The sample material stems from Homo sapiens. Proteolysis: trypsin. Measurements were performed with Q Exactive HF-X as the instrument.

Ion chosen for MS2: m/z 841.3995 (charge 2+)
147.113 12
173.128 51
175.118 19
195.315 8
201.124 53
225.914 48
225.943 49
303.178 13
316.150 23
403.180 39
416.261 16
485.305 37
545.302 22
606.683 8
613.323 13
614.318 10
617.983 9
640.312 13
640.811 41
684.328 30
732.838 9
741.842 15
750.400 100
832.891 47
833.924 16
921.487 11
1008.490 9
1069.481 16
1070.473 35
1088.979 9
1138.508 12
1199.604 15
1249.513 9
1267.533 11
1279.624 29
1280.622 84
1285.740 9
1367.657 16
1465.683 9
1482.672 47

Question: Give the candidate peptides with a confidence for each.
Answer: TVDSPIC(+45.99)DFLELQR [very high]

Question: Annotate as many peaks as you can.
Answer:
  175.118 y1
  303.178 y2
  416.261 y3
  545.302 y4
  1069.481 y8
  1279.624 y10
  640.312 y10^2+
  201.124 b2
  316.150 b3
  403.180 b4
  613.323 b6
  732.838 y12-NH3^2+
  173.128 a2
  832.891 p-NH3^2+